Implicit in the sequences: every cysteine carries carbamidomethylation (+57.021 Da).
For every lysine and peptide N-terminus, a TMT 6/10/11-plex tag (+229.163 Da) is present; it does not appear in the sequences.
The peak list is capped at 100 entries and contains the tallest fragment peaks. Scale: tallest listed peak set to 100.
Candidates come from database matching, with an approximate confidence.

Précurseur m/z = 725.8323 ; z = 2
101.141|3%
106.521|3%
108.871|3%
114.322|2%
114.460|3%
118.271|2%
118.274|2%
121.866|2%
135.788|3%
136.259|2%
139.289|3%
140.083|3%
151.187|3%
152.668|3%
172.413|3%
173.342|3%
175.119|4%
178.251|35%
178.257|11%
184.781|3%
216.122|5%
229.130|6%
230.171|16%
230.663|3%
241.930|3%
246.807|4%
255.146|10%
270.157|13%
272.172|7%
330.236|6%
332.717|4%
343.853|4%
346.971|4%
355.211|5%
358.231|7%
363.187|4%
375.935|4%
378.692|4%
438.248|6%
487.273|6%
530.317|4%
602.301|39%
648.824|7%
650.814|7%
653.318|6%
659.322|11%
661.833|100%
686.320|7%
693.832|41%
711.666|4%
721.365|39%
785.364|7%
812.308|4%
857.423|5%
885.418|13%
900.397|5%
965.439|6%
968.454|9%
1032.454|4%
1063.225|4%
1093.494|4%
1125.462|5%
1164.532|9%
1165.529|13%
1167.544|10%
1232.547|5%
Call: QEDGPEM[Oxidation]M[Oxidation]PR (secure, 99%)
Modified residues: oxidation on M7 and oxidation on M8
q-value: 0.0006
Observed mass: 1449.650 Da
Residues whose order the peaks leave open: P5-E6
Peaks accounted for:
693.83 → parent-CH4SO++
602.30 → b3
230.17 → whole tag
885.42 → b6
659.32 → b4
255.15 → y2-NH3
968.45 → b7-CH4SO
785.36 → y7-CH4SO
272.17 → y2
358.23 → b1
487.27 → b2
330.24 → a1
900.40 → y8-CH4SO
857.42 → a6
355.21 → y3-CH4SO
1032.45 → b7
175.12 → y1

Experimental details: Sample origin: Desulfitobacterium hafniense DCB-2. Conditions of this sample: strain: DCB-2; material: cells; extract: OFF-Gel peptide fraction; fraction: 01. Proteins were subjected to digestion with trypsin. Recorded with HCD fragmentation (instrument: Orbitrap Fusion Lumos).